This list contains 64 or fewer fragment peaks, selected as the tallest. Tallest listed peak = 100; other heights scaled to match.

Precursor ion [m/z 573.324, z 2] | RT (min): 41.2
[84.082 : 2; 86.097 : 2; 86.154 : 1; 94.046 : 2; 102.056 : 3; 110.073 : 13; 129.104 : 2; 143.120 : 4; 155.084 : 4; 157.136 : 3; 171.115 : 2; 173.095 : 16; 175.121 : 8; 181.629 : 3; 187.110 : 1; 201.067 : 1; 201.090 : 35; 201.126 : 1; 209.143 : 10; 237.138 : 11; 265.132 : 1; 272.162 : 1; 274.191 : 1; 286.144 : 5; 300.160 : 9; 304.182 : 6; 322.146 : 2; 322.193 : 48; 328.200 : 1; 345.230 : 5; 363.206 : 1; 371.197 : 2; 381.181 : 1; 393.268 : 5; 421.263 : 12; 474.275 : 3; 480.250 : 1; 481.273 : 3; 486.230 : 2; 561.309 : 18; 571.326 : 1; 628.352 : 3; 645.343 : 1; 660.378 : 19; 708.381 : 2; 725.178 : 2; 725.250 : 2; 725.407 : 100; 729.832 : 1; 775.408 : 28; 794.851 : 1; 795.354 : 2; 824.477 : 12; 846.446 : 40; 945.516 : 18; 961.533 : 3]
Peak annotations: immonium L/I 86.097 | immonium E 102.056 | immonium H 110.073 | internal-VA-28 143.120 | internal-PG 155.084 | a2 157.136 | internal-VA 171.115 | y1 175.121 | internal-HV-28 209.143 | internal-HV 237.138 | internal-EVA 300.160 | b3-18 304.182 | b3 322.193 | y3-17 328.200 | y3 345.230 | y7^2 363.206 | internal-PGPE 381.181 | a4 393.268 | b4 421.263 | y4 474.275 | internal-PGPEV 480.250 | y9^2 481.273 | y5 571.326 | y6 628.352 | y7-17 708.381 | y7 725.407 | y8 824.477 | y9 961.533
Sequence: AIHVPGPEVAR (confidence 99%)
Mods: none
Elemental formula: C51H84N16O14
Calculated monoisotopic mass: 1144.6353 Da
Bonds covered: 8 of 10
Measured neutral mass: 1144.633 Da
Specificity: one end was not made by the enzyme

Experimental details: The sample comes from Arabidopsis thaliana. Sample details: genotype: DCS2 overexpression (YFP tag); treatment: immunoprecipitation bait DCS2 (YFP tag). Digestion enzyme: trypsin. Fragmentation was carried out by HCD, with Orbitrap Fusion as the instrument.